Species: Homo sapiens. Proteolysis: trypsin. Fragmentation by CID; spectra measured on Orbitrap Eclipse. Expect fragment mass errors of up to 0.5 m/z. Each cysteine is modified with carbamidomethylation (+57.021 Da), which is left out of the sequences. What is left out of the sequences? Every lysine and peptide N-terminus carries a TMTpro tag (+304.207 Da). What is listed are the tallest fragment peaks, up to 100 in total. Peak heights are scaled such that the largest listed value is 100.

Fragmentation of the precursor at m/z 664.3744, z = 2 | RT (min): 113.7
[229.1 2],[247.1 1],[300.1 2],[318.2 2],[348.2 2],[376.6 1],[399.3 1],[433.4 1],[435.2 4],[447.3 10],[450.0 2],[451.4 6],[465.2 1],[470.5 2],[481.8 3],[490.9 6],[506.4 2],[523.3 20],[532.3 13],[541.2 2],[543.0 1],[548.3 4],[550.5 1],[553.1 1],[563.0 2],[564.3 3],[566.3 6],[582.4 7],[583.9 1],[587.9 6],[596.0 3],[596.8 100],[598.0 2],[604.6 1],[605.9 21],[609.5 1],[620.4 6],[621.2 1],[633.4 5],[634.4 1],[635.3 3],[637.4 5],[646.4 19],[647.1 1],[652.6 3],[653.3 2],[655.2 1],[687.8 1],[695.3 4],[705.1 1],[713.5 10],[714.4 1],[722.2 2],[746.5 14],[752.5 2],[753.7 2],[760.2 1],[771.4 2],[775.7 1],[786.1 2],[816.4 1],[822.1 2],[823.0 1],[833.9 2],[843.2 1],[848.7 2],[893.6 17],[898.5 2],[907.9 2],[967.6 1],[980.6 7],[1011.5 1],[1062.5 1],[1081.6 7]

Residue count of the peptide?
It contains 9 residues.

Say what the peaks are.
229.1 [y2-H2O+]; 348.2 [y3+]; 435.2 [y4+]; 564.3 [y5-H2O+]; 582.4 [y5+]; 633.4 [b3+]; 634.4 [b3+ iso1]; 695.3 [y6+]; 746.5 [b4+]; 893.6 [b5+]; 980.6 [b6+]; 1081.6 [b7+]

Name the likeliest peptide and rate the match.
{"QSILFSTEV": "almost certain, 99%"}